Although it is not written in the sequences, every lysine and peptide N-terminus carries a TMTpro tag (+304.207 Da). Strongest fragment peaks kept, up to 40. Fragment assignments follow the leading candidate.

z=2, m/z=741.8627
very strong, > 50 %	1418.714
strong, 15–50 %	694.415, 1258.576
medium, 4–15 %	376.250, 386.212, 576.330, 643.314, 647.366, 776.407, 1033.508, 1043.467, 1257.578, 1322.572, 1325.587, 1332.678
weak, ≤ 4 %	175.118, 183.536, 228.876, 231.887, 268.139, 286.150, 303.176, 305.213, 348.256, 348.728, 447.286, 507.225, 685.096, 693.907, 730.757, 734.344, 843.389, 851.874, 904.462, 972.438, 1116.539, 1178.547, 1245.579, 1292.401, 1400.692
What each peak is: 175.118 y1; 286.150 y2-NH3; 303.176 y2; 305.213 cleaved tag; 348.256 a1; 376.250 b1; 386.212 y3-CH4SO; 447.286 b2; 576.330 b3; 643.314 y5-CH4SO; 647.366 b4; 776.407 b5; 843.389 y7-CH4SO; 904.462 b6; 972.438 y8-CH4SO; 1033.508 b7; 1043.467 y9-CH4SO; 1116.539 b8-CH4SO
Putative peptide: AAEAEQEM[+15.9949]QR 99%
Mods: oxidation on M8
Formula: C53[13C]7H100N16[15N]2O23S
Theoretical neutral mass: 1481.7105 Da
Mass error: +0.2 ppm
Bonds covered: 9 of 9
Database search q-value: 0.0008
Taxon: Mus musculus
Order taken from the database: none

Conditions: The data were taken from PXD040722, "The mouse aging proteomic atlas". organism=Mus musculus. Sample conditions: strain: C57BL/6J; genotype: wild type; mixed in run: ages 6, 15, 24 and 30 months. Digestion was done with trypsin. Acquisition was done on Orbitrap Fusion Lumos.